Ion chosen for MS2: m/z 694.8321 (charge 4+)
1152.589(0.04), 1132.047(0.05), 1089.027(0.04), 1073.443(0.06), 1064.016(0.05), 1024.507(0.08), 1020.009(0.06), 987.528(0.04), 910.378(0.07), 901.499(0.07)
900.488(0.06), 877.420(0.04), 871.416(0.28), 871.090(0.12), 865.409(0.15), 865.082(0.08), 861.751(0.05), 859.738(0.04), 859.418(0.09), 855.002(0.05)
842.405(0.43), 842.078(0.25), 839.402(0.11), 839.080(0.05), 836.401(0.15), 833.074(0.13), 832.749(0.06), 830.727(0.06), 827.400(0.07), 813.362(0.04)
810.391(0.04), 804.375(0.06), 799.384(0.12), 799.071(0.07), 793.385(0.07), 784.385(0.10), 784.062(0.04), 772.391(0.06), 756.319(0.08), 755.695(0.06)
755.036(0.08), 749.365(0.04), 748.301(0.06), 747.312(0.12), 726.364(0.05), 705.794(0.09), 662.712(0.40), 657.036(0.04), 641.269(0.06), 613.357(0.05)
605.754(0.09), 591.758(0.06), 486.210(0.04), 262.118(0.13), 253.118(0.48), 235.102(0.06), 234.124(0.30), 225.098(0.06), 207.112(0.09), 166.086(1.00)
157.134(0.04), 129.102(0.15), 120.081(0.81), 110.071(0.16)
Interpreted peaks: y1 +F at 166.086, y2 +S at 253.118, y9 at 1024.507, y10 +K at 1152.589, b2 +NF at 262.118, b4 +SH at 486.210, b8 at 910.378, b9 +Y at 1073.443, b10++ +H at 605.754, b11++ +A at 641.269, b12++ +E at 705.794, b13++ +T at 756.319, b22+++ at 842.078, b23+++ +S at 871.090, y7-H2O at 793.385, b13-H2O++ at 747.312, a2 at 234.124, internal SH at 225.098, imm. H at 110.071, imm. F at 120.081, b22+++ isotope at 842.405
Peptide candidates:
1. NFSHGTHEYHAETIKNVRTATESF - secure
Molecular formula: C121H178N36O40 | Monoisotopic mass: 2775.3001 Da | Precursor error: -0.3 ppm | Share of listed intensity explained: 57% | Backbone bonds with an ion: 12 of 23 | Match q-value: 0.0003 | From protein: Pyruvate kinase PKM (PKM, P14618) | Organism: Homo sapiens | Neutral mass: 2775.299 Da | Order not fixed by the main ion series: N1-F2, S3-H4, G5-E8, N16-E22

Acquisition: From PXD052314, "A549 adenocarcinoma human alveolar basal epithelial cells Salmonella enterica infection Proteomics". Organisms in this study: Escherichia coli and Homo sapiens. Experimental condition: strain: A549; material: cells. These peptides were analyzed without prior protease digestion. Tandem mass spectra were obtained on Orbitrap Exploris 480 by means of HCD fragmentation.